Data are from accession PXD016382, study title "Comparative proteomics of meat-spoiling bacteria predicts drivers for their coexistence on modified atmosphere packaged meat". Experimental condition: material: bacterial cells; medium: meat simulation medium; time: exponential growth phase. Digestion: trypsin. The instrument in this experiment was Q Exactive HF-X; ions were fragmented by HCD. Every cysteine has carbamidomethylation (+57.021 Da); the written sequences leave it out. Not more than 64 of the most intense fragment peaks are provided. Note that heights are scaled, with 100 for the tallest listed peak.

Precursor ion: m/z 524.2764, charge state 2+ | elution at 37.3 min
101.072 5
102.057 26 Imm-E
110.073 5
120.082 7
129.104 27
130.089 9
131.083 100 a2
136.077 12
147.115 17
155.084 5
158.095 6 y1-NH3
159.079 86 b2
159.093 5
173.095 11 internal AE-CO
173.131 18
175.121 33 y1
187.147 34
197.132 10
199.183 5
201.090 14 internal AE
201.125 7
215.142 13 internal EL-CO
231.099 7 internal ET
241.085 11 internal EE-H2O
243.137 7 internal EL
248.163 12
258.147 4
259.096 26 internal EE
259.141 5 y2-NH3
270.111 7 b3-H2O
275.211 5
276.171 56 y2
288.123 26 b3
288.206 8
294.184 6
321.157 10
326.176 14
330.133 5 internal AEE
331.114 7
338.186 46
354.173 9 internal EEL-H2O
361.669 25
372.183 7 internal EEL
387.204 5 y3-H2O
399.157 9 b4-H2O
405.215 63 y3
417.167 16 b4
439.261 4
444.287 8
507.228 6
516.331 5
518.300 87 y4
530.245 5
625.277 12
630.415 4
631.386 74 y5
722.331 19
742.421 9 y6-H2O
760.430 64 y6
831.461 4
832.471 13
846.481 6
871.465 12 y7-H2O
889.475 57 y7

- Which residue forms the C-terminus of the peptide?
  Arginine (R).

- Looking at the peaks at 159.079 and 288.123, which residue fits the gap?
  The peaks are 129.044 apart, matching glutamate (E) with residue mass 129.043.

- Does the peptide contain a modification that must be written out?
  The answer is no.

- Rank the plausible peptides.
  SAEELIETR
Estimated probability: 0.99
Also possible: none

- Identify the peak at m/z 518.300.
  The ion y4 accounts for m/z 518.300: the last 4 residues (IETR), charge 1+.